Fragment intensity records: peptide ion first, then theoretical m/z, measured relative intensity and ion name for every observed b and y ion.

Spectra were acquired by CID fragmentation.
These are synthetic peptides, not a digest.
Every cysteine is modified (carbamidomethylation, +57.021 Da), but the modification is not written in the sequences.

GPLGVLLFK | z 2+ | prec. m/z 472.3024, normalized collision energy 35
147.113 -> 3 (y1)
155.081 -> 15 (b2)
268.166 -> 18 (b3)
294.181 -> 14 (y2)
325.187 -> 6 (b4)
395.265 -> 12 (y7^2+)
407.265 -> 13 (y3)
424.255 -> 14 (b5)
443.792 -> 22 (y8^2+)
520.349 -> 27 (y4)
537.340 -> 10 (b6)
619.418 -> 18 (y5)
650.424 -> 12 (b7)
676.439 -> 100 (y6)
789.523 -> 37 (y7)
797.492 -> 9 (b8)

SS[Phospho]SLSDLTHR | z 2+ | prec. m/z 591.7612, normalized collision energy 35
175.119 -> 13 (y1)
312.178 -> 16 (y2)
321.172 -> 3 (y5^2+)
342.070 -> 3 (b3)
364.688 -> 2 (y6^2+)
413.226 -> 31 (y3)
421.230 -> 64 (y7^2+)
464.746 -> 5 (y8^2+)
504.705 -> 45 (b9^2+)
526.310 -> 43 (y4)
548.245 -> 100 (y9^2+)
641.337 -> 16 (y5)
657.213 -> 8 (b6)
728.369 -> 60 (y6)
841.453 -> 63 (y7)
871.344 -> 2 (b8)
1008.403 -> 10 (b9)

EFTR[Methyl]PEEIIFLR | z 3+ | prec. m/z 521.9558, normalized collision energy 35
175.119 -> 3 (y1)
218.139 -> 2 (y3^2+)
274.645 -> 24 (b4^2+)
277.118 -> 10 (b2)
288.203 -> 16 (y2)
331.223 -> 11 (y5^2+)
378.166 -> 8 (b3)
387.693 -> 1 (b6^2+)
395.745 -> 3 (y6^2+)
435.271 -> 100 (y3)
452.214 -> 2 (b7^2+)
460.266 -> 3 (y7^2+)
508.792 -> 25 (y8^2+)
548.283 -> 78 (b4)
565.298 -> 4 (b9^2+)
593.851 -> 8 (y9^2+)
638.832 -> 3 (b10^2+)
644.375 -> 9 (y10^2+)
645.336 -> 5 (b5)
661.440 -> 19 (y5)
695.374 -> 2 (b11^2+)
717.909 -> 2 (y11^2+)
790.482 -> 7 (y6)
1016.505 -> 1 (b8)

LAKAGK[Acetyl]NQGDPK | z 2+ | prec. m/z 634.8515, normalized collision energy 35
244.166 -> 46 (y2)
384.261 -> 3 (b4)
542.791 -> 8 (y10^2+)
578.309 -> 2 (y11^2+)
611.388 -> 2 (b6)
658.315 -> 2 (y6)
828.421 -> 1 (y7)
853.489 -> 1 (b8)
885.442 -> 6 (y8)
956.480 -> 8 (y9)
1025.537 -> 100 (b10)

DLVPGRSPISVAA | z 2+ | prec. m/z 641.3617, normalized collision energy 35
229.118 -> 7 (b2)
328.187 -> 11 (b3)
468.269 -> 2 (b9^2+)
477.772 -> 100 (y10^2+)
482.261 -> 1 (b5)
511.785 -> 3 (b10^2+)
527.306 -> 10 (y11^2+)
557.329 -> 3 (y6)
561.319 -> 35 (b11^2+)
583.848 -> 7 (y12^2+)
596.838 -> 61 (b12^2+)
725.394 -> 2 (b7)
800.462 -> 1 (y8)
935.531 -> 5 (b9)
954.537 -> 43 (y10)
1022.563 -> 3 (b10)
1121.631 -> 3 (b11)

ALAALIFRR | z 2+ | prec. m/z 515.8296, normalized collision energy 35
175.119 -> 76 (y1)
185.128 -> 43 (b2)
256.166 -> 68 (b3)
296.190 -> 7 (y4^2+)
327.203 -> 52 (b4)
331.220 -> 9 (y2)
352.732 -> 13 (y5^2+)
388.250 -> 28 (y6^2+)
423.769 -> 68 (y7^2+)
428.774 -> 3 (b8^2+)
440.287 -> 44 (b5)
478.288 -> 41 (y3)
480.311 -> 29 (y8^2+)
553.371 -> 8 (b6)
591.373 -> 36 (y4)
700.439 -> 5 (b7)
704.457 -> 23 (y5)
775.494 -> 12 (y6)
846.531 -> 12 (y7)
856.540 -> 100 (b8)